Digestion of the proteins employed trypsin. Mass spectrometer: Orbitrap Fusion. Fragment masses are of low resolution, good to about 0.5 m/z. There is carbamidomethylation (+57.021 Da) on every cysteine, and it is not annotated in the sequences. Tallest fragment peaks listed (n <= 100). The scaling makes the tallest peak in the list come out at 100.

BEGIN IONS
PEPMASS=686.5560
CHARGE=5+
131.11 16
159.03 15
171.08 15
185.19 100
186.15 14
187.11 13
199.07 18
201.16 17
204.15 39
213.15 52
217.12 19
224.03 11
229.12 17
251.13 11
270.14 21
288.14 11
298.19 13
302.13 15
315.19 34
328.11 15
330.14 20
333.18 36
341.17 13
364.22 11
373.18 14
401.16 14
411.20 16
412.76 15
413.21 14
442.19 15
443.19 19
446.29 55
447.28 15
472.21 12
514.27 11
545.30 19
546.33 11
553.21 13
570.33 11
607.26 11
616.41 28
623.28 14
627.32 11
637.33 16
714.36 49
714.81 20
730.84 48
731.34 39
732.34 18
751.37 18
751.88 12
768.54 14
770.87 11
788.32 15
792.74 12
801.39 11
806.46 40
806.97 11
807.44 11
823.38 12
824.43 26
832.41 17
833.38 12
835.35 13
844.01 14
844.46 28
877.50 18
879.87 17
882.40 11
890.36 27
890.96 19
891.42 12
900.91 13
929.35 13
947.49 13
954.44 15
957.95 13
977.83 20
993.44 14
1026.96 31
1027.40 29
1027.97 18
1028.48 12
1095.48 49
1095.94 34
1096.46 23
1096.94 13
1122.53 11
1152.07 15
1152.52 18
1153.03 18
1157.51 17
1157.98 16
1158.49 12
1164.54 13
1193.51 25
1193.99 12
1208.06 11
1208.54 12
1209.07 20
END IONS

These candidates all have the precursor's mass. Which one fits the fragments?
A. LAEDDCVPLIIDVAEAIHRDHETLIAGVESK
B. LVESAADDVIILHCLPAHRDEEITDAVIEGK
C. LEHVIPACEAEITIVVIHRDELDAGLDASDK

Selected: B, LVESAADDVIILHCLPAHRDEEITDAVIEGK.

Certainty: 0.99
Peak labels: 185.19 is a2, 446.29 is y4, 213.15 is b2, 714.36 is y7-NH3, 1095.48 is y19^2, 730.84 is y19^3, 806.46 is y14^2 or y21^3, 731.34 is y7, 204.15 is y2, 333.18 is y3, 315.19 is y3-H2O, 1026.96 is y18^2, 616.41 is y6, 890.36 is y16^2, 545.30 is y5, 732.34 is y7+i, 832.41 is y8, 411.20 is b4-H2O, 447.28 is y4+i, 1152.07 is y20^2, 1208.54 is y21^2, 882.40 is b9-H2O, 801.39 is b8